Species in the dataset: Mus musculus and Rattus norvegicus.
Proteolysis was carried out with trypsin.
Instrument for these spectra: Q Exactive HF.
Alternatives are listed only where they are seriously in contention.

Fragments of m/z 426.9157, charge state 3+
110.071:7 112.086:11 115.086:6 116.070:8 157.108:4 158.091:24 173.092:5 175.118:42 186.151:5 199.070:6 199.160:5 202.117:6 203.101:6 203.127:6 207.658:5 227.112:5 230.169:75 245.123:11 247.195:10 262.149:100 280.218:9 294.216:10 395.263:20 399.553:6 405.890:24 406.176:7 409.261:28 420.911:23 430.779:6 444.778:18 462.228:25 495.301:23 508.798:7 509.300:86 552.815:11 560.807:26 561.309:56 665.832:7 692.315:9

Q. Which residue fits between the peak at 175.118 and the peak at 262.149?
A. The gap is 87.031, which matches serine (S), residue mass 87.032.

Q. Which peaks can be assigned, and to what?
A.
m/z 175.118: y1 +R
m/z 262.149: y2 +S
m/z 462.228: y4 +AE
m/z 692.315: y6 +TE
m/z 294.216: b1++ +[TMT6plex]-K[TMT6plex]
m/z 409.261: b3++ +TE
m/z 444.778: b4++ +A
m/z 509.300: b5++ +E
m/z 552.815: b6++ +S
m/z 157.108: y1-H2O
m/z 158.091: y1-NH3
m/z 245.123: y2-NH3
m/z 420.911: parent-H2O+++
m/z 112.086: Imm-R-NH3
m/z 230.169: intact tag

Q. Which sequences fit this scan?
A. [TMT6plex]-K[TMT6plex]TEAESR
Conf.: 95%

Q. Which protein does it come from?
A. Acetyl-CoA acetyltransferase, cytosolic (Acat2, Q5XI22, Rattus norvegicus), residues 266 to 272 (not unique: other genes encoding it, 3).